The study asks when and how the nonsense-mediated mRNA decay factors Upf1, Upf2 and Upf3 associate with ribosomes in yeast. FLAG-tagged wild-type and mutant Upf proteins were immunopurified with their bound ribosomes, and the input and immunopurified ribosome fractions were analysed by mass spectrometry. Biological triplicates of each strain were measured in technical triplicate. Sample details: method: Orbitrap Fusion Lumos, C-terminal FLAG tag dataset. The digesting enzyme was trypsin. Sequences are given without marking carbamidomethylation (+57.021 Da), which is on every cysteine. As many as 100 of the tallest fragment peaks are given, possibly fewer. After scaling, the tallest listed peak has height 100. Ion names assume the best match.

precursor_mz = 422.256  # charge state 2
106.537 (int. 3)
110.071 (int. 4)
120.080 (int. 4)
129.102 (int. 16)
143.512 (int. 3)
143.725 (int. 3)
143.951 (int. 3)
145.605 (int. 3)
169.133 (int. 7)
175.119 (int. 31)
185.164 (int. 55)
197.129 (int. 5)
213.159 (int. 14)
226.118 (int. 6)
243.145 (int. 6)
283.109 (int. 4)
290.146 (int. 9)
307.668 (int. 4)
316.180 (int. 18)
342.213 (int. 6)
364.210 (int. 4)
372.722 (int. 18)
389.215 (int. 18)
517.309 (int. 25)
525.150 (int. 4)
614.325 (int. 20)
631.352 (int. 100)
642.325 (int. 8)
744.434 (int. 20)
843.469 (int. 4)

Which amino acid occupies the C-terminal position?
That is arginine (R).

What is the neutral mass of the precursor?
The value is 842.497 Da, the product of (m/z − 1.00728) and 2.

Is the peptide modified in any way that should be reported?
Nope.

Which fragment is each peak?
175.119 y1 +R, 290.146 y2 +D, 389.215 y3 +V, 631.352 y5 +KN, 316.180 y5(2+), 213.159 b2 +LV, 614.325 y5-17, 307.668 y5-17(2+), 185.164 a2, 243.145 internal KN, 342.213 internal VKN

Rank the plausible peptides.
{"LVKNVDR": "high, 90%"}